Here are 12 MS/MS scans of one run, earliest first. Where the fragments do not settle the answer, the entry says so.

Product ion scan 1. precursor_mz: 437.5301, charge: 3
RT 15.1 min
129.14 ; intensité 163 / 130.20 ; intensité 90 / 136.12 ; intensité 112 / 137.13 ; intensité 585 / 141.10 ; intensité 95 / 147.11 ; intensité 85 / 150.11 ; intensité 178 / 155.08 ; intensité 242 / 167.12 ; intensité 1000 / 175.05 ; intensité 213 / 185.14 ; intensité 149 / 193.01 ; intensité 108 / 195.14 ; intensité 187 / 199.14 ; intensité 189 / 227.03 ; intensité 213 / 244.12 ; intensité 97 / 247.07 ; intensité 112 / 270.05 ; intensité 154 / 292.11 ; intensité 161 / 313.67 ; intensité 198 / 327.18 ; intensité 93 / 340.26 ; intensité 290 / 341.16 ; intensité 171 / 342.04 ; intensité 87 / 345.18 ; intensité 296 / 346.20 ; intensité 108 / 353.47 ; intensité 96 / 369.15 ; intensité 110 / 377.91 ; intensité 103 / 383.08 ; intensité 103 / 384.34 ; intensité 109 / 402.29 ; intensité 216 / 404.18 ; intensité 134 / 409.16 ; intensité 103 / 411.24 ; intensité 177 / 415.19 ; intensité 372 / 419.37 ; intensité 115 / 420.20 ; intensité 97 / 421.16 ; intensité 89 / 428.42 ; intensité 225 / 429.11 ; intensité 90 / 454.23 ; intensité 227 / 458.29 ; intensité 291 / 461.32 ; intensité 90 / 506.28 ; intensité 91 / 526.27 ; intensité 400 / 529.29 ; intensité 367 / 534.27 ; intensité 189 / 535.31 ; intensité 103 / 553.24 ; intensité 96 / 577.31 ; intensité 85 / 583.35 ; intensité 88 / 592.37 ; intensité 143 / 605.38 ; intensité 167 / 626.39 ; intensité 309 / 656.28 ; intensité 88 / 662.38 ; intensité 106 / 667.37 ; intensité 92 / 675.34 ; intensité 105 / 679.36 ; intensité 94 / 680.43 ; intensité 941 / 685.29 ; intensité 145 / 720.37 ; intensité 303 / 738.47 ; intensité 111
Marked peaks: 185.14 [y1]; 345.18 [y2]; 458.29 [y3]; 529.29 [y4]; 626.39 [y5]; 195.14 [b2]; 369.15 [b4]; 685.29 [b7]; 327.18 [y2-H2O]; 167.12 [a2 or y1-H2O]
Proposed peptides: {"GHSSDSNPAIC[Carbamidomethyl]R[Label:13C(6)15N(4)]": "almost certain"}

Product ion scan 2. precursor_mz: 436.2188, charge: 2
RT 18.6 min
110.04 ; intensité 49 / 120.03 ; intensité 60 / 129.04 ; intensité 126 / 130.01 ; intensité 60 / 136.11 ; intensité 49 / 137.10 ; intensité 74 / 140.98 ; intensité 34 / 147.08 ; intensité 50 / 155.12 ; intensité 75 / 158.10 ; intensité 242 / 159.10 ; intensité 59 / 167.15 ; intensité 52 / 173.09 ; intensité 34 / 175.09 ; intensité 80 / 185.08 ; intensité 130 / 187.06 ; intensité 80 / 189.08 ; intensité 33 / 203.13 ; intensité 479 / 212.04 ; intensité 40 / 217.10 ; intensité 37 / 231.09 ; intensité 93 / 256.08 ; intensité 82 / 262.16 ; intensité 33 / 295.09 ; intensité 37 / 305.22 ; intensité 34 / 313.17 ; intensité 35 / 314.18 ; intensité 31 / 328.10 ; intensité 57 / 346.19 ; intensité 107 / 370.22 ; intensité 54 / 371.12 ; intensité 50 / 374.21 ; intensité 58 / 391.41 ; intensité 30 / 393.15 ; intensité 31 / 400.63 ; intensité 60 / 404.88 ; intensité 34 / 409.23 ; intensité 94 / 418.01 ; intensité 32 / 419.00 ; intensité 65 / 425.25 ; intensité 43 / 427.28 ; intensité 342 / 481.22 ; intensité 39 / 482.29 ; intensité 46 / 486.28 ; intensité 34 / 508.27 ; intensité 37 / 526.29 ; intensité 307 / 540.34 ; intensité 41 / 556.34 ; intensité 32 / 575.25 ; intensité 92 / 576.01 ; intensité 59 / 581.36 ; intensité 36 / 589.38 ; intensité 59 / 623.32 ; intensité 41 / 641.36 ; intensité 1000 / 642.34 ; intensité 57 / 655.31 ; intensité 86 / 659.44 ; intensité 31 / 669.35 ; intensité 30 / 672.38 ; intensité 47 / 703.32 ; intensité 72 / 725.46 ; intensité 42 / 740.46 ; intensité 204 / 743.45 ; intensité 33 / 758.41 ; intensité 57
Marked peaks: 185.08 [y1]; 313.17 [y2]; 370.22 [y3]; 526.29 [y5]; 641.36 [y6]; 740.46 [y7]; 231.09 [b2]; 346.19 [b3]; 167.15 [y1-H2O]; 409.23 [y4-H2O]; 623.32 [y6-H2O]; 328.10 [b3-H2O]; 669.35 [b7-H2O]; 203.13 [a2]; 642.34 [y6 iso1]
Proposed peptides: {"MVDVGGQR[Label:13C(6)15N(4)]": "almost certain"}

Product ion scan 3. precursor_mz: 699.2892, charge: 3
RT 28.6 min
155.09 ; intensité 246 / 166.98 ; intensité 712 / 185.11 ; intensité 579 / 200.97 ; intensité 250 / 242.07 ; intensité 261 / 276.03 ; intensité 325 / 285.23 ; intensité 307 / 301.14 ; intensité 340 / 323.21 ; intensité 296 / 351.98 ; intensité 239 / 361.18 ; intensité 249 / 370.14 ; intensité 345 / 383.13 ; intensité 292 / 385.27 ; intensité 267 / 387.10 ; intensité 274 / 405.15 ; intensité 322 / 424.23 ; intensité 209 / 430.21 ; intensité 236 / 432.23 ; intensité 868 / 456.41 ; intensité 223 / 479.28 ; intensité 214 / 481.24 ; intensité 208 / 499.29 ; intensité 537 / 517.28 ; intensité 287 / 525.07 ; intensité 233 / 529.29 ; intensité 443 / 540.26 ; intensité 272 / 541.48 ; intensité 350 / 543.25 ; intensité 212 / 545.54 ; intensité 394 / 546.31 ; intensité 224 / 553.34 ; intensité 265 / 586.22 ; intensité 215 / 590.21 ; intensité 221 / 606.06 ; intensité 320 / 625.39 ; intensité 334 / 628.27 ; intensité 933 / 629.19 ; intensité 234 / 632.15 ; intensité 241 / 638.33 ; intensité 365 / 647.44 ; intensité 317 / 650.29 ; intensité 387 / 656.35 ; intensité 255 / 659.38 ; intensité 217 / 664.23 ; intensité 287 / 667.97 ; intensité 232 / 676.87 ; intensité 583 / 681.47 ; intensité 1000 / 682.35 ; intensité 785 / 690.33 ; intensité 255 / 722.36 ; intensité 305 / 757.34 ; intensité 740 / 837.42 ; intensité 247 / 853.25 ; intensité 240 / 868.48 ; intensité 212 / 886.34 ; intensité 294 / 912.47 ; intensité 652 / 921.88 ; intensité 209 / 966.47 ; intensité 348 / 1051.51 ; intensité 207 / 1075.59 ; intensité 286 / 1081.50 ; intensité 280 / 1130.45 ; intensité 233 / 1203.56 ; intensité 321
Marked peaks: 185.11 [y1]; 370.14 [y3]; 499.29 [y4]; 628.27 [y5]; 757.34 [y6]; 886.34 [y7]; 1130.45 [y9]; 479.28 [b4]; 722.36 [b6]; 837.42 [b7]; 966.47 [b8]; 1081.50 [b9]; 541.48 [b9^2]; 606.06 [b10^2]; 481.24 [y4-H2O]; 629.19 [y5 iso1]
Proposed peptides: {"DLIHDQDEDEEEEEGQR[Label:13C(6)15N(4)]": "almost certain"}

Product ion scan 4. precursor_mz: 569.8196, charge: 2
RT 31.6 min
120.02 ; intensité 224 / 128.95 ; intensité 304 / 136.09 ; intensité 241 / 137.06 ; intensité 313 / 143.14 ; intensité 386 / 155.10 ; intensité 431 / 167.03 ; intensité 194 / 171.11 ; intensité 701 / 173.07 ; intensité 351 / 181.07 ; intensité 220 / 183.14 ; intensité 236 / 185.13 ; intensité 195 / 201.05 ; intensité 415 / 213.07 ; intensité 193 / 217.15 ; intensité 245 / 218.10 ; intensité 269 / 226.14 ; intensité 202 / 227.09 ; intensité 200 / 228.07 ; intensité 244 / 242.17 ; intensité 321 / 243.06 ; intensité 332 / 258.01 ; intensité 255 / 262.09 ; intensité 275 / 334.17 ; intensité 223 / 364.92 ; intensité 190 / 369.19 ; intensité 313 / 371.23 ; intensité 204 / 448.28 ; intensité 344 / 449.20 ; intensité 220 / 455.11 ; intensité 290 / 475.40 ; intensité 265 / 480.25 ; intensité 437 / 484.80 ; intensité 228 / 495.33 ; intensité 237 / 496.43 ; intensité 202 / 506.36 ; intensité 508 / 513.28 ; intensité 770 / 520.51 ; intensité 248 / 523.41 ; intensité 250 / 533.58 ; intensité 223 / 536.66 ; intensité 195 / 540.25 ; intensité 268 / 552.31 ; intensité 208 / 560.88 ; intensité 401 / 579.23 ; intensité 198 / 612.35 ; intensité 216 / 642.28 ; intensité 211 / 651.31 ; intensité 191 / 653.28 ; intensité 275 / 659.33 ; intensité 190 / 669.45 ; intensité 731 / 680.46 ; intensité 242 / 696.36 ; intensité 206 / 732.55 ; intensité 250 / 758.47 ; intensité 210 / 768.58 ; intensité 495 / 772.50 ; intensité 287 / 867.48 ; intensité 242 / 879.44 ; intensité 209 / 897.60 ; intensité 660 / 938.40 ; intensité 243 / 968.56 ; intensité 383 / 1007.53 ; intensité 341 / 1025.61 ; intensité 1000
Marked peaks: 155.10 [y1]; 369.19 [y3]; 506.36 [y4]; 669.45 [y5]; 768.58 [y6]; 897.60 [y7]; 968.56 [y8]; 484.80 [y8^2]; 1025.61 [y9]; 513.28 [y9^2]; 171.11 [b2]; 242.17 [b3]; 371.23 [b4]; 137.06 [y1-H2O]; 143.14 [a2]; 560.88 [precursor-H2O^2]; 136.09 [imm. Y]
Proposed peptides: {"LGAEVYHTLK[Label:13C(6)15N(2)]": "almost certain"}

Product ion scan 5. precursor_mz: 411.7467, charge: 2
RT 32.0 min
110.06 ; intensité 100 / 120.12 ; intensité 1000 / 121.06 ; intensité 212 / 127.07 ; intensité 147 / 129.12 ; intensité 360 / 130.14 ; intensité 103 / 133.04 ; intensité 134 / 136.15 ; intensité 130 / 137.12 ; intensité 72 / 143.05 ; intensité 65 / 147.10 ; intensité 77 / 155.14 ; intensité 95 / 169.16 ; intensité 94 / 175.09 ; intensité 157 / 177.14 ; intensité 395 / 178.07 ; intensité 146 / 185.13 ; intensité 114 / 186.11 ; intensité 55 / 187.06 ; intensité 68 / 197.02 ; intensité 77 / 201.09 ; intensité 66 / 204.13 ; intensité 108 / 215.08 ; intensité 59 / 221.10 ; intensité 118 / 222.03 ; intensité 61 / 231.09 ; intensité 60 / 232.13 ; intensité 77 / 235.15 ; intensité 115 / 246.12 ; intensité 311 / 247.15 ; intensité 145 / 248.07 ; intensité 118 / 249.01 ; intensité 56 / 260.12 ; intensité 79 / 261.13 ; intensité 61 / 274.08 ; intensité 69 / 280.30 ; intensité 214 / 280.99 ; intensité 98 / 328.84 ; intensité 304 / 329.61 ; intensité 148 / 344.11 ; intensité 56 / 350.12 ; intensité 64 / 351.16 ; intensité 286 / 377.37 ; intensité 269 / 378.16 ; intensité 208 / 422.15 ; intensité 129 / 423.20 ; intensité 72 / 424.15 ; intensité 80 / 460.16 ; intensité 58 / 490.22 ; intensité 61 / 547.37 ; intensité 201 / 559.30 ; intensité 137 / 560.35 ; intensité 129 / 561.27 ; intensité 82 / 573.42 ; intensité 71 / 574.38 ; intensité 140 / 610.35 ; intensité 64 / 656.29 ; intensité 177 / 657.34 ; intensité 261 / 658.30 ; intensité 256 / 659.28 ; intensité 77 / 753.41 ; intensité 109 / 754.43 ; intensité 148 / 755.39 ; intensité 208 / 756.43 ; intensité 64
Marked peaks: 147.10 [y1]; 204.13 [y2]; 351.16 [y3]; 231.09 [b2]; 344.11 [b3]; 129.12 [y1-H2O]; 187.06 [y2-NH3]; 120.12 [imm. F]
Proposed peptides: {"MVLKFGK": "about even", "AGMIVR[Label:13C(6)15N(4)]R[Label:13C(6)15N(4)]": "less likely"}
Another sequence also explains some of the peaks.

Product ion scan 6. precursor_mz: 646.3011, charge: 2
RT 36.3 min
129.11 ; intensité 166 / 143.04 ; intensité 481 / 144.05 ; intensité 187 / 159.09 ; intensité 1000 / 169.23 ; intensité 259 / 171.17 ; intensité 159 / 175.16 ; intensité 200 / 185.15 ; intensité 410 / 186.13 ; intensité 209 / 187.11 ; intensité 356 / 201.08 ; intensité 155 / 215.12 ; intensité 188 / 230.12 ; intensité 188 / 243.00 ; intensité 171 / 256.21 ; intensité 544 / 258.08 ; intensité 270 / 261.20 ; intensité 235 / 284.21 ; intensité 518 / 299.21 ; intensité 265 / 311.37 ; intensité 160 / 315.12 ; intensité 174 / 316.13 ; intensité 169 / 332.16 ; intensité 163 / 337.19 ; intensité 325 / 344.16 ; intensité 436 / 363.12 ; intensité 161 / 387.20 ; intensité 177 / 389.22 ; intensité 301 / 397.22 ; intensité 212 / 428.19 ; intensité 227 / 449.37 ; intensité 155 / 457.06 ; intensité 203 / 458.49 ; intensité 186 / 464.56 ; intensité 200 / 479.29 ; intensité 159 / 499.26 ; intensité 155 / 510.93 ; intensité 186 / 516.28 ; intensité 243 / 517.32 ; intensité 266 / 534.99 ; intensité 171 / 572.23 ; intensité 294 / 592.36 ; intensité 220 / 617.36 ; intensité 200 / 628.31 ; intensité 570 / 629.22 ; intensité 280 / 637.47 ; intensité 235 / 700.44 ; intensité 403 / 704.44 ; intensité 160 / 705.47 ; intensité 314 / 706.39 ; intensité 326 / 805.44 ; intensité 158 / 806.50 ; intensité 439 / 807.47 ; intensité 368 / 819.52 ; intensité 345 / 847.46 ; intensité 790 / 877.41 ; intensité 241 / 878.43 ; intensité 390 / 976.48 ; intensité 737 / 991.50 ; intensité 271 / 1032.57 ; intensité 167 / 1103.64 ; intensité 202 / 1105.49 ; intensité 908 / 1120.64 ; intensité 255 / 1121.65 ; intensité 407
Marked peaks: 185.15 [y1]; 299.21 [y2]; 572.23 [y4]; 700.44 [y5]; 847.46 [y6]; 976.48 [y7]; 1105.49 [y8]; 187.11 [b2]; 316.13 [b3]; 592.36 [b5]; 159.09 [a2]; 637.47 [precursor-H2O^2]
Proposed peptides: {"SVEEFQC[Carbamidomethyl]LNR[Label:13C(6)15N(4)]": "almost certain"}

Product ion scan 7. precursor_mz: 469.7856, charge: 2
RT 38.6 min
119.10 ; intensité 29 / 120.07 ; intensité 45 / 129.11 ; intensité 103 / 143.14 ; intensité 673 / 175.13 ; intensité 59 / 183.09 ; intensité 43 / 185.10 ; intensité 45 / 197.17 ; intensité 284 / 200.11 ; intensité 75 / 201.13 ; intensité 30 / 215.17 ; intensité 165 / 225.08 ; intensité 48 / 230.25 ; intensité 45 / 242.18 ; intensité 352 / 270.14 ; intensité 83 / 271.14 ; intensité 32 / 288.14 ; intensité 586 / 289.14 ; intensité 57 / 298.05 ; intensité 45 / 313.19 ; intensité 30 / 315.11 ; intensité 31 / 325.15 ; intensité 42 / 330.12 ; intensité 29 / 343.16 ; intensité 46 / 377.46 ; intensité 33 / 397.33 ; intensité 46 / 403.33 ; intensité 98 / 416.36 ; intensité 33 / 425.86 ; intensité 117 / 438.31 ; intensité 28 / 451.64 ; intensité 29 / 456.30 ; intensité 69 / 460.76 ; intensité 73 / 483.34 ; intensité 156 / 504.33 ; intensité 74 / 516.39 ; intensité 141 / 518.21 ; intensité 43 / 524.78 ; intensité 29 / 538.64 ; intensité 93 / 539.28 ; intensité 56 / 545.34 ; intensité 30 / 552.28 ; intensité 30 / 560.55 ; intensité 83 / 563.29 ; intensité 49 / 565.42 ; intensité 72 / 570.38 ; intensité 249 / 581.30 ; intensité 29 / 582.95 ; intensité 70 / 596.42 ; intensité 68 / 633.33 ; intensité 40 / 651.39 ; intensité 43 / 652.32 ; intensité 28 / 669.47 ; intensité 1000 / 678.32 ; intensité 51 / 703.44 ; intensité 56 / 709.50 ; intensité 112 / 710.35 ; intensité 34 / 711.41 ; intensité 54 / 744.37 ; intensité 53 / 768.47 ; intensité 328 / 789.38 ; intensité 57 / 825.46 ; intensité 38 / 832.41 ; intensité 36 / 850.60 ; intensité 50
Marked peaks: 185.10 [y1]; 483.34 [y4]; 242.18 [y4^2]; 596.42 [y5]; 709.50 [y6]; 230.25 [b2]; 343.16 [b3]; 456.30 [b4]; 325.15 [b3-H2O]; 438.31 [b4-H2O]; 710.35 [y6 iso1]
Proposed peptides: {"TQLLGQLR[Label:13C(6)15N(4)]": "more likely than not"}

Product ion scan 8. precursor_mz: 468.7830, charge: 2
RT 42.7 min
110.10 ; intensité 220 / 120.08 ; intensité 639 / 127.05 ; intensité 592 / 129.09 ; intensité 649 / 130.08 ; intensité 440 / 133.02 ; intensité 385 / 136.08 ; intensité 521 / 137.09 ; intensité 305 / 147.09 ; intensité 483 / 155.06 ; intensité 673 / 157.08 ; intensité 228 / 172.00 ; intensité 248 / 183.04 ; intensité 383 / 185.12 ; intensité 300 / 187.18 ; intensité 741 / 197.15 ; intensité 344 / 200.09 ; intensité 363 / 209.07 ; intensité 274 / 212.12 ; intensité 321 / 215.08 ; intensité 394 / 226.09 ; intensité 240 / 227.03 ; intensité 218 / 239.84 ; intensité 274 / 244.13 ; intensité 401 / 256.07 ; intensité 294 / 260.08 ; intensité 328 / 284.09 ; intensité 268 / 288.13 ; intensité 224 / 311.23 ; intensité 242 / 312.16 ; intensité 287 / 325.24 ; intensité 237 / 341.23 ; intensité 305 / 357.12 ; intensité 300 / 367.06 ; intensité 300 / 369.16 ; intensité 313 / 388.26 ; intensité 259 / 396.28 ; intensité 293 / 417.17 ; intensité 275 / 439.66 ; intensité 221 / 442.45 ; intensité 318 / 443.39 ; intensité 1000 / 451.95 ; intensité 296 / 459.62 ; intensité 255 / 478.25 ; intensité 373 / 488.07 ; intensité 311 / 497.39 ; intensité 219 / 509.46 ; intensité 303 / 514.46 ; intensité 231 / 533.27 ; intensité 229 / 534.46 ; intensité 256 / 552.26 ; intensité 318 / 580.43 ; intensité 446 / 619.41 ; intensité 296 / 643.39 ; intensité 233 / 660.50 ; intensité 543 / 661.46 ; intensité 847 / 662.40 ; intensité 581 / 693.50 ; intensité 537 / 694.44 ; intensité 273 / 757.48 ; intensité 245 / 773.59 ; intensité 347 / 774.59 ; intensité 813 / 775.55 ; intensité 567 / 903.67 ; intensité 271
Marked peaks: 155.06 [y1]; 212.12 [y2]; 325.24 [y3]; 396.28 [y4]; 509.46 [y5]; 580.43 [y6]; 693.50 [y7]; 244.13 [b2]; 357.12 [b3]; 226.09 [b2-H2O]; 459.62 [precursor-H2O^2]; 694.44 [y7 iso1]
Proposed peptides: {"DQLALAIGK[Label:13C(6)15N(2)]": "highly likely"}

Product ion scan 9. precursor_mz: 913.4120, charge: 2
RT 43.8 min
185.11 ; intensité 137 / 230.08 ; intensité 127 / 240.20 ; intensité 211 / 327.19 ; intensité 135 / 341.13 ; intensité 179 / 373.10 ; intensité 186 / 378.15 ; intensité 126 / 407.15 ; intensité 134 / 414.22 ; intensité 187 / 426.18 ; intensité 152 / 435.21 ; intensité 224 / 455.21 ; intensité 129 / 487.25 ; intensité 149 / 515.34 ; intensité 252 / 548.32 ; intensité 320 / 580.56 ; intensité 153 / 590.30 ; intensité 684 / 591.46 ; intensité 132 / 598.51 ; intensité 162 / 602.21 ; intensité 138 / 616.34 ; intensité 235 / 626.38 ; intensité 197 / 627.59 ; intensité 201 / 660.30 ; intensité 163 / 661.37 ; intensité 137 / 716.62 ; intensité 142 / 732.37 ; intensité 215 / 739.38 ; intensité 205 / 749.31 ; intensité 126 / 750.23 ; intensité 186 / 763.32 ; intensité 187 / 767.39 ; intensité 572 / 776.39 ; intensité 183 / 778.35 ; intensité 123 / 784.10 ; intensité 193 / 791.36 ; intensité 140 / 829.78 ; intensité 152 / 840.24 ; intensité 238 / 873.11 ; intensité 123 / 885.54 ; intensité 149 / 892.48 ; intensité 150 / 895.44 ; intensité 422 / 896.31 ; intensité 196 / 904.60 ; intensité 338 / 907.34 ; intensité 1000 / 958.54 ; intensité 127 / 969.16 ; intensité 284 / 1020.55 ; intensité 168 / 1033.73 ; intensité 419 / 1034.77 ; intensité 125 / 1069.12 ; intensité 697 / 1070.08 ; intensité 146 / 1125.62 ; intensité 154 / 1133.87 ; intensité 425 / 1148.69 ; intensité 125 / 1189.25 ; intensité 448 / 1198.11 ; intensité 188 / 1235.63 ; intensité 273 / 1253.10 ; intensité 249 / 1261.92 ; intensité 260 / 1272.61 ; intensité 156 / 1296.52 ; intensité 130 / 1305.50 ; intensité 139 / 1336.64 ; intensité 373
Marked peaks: 515.34 [y4]; 616.34 [y5]; 763.32 [y6]; 892.48 [y7]; 1020.55 [y8]; 1148.69 [y9]; 1235.63 [y10]; 1336.64 [y11]; 341.13 [b4-H2O]; 660.30 [b7-H2O]; 904.60 [precursor-H2O^2]
Proposed peptides: {"VGSDMTSQQEFTSC[Carbamidomethyl]LK[Label:13C(6)15N(2)]": "highly likely"}

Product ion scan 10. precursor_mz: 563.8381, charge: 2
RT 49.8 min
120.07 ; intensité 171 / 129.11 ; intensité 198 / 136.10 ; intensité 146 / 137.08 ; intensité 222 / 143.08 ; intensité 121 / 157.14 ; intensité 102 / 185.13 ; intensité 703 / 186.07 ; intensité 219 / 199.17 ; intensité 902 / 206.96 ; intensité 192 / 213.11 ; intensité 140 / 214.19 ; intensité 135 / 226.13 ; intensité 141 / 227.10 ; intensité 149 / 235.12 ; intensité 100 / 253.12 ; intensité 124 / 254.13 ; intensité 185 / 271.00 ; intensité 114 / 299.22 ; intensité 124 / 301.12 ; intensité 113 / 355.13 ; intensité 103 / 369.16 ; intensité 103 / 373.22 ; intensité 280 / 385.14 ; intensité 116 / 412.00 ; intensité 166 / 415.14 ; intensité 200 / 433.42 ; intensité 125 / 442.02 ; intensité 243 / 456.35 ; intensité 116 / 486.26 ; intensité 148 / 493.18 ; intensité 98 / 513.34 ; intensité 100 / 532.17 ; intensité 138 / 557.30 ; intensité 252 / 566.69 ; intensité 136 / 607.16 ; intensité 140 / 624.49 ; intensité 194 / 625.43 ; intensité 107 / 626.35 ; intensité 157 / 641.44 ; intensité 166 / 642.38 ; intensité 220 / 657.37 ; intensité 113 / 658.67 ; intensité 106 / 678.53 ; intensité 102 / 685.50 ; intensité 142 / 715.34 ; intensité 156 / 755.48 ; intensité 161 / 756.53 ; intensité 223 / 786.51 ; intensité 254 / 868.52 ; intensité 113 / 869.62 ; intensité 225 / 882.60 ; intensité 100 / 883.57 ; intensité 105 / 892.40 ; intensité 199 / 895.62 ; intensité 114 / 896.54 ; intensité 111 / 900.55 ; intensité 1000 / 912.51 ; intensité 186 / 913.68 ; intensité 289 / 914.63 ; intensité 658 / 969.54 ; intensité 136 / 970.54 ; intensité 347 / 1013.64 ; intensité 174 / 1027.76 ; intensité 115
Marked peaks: 226.13 [y2]; 373.22 [y3]; 486.26 [y4]; 557.30 [y5]; 685.50 [y6]; 786.51 [y7]; 900.55 [y8]; 1013.64 [y9]; 227.10 [b2]; 641.44 [b6]; 199.17 [a2]; 883.57 [b8-H2O or y8-NH3]; 120.07 [imm. F]
Proposed peptides: {"LINTQAIFAK[Label:13C(6)15N(2)]": "almost certain"}

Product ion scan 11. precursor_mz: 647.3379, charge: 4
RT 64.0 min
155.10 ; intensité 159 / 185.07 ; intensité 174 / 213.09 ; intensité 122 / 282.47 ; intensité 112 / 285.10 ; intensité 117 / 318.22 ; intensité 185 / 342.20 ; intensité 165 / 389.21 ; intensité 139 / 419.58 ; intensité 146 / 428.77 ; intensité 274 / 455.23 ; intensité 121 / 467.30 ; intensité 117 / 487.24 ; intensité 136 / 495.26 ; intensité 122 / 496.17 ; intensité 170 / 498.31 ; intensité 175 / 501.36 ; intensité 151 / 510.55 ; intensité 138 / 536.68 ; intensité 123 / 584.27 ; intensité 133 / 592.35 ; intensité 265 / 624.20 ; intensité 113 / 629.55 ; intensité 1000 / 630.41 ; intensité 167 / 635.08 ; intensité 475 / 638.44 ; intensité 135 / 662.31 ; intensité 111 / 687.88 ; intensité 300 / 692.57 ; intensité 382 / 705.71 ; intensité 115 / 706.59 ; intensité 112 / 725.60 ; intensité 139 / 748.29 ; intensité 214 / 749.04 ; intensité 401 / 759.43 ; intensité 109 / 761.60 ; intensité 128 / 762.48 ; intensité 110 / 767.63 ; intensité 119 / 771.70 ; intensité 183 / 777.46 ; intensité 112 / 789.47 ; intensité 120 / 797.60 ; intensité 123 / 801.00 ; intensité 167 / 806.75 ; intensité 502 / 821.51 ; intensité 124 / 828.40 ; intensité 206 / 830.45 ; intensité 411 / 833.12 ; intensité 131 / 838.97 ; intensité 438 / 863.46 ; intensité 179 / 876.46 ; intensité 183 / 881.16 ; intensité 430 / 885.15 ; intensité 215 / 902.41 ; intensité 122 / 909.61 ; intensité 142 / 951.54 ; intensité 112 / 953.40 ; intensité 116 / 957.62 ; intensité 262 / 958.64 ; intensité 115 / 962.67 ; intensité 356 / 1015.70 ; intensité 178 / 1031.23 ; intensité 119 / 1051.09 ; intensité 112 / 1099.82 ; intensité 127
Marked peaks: 155.10 [y1]; 318.22 [y2]; 389.21 [y3]; 797.60 [y7]; 635.08 [y11^2]; 692.57 [y12^2]; 749.04 [y13^2]; 830.45 [y14^2]; 881.16 [y15^2]; 962.67 [y16^2]; 1031.23 [y17^2]; 687.88 [y17^3]; 725.60 [y18^3]; 806.75 [y20^3]; 1099.82 [b19^2]; 584.27 [y5-NH3 or y10^2]
Proposed peptides: {"APDELHYTYLDTFGR[Label:13C(6)15N(4)]PVIVAYK[Label:13C(6)15N(2)]": "almost certain"}

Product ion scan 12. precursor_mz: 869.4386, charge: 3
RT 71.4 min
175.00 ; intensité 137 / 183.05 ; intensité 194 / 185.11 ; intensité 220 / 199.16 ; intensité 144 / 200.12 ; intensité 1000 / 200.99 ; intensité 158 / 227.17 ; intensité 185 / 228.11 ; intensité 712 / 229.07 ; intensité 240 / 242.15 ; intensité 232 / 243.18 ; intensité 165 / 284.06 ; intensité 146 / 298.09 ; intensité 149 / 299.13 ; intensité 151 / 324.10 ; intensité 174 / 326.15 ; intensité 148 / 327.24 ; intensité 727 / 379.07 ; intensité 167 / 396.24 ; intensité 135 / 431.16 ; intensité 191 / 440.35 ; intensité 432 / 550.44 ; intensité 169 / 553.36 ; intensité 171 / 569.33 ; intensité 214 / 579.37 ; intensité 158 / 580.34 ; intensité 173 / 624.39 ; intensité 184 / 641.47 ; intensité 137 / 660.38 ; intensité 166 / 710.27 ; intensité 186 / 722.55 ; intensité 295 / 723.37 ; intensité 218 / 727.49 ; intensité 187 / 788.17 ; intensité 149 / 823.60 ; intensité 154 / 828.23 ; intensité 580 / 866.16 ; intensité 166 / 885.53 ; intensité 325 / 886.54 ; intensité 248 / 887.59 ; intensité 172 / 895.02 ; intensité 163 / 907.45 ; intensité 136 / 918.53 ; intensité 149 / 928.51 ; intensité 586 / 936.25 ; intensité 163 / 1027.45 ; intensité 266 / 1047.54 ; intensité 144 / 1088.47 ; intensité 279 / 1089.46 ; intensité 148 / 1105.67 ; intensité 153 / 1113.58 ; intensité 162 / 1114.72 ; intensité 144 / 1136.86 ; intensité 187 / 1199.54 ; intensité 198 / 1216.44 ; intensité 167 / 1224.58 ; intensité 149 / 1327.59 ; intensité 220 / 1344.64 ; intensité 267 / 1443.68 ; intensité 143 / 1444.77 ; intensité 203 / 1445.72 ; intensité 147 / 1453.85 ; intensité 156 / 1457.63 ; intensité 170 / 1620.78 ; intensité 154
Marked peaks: none made
Proposed peptides: unidentified

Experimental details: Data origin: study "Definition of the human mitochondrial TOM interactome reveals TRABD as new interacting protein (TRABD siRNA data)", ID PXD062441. Material from Homo sapiens was analysed. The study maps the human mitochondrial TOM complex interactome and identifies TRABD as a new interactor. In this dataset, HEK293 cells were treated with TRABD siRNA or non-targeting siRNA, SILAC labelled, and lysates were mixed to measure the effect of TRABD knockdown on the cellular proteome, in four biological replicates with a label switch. The sample: strain: HEK293 Flp-In T-REx; material: whole cell lysate; medium: SILAC DMEM high glucose with 10% dialyzed FBS; time: 72 h after siRNA transfection; silac mix: TRABD siRNA versus non-targeting siRNA. Digested with trypsin. Acquired on Orbitrap Ascend with HCD. The fragment scans are low resolution (about ±0.5 m/z).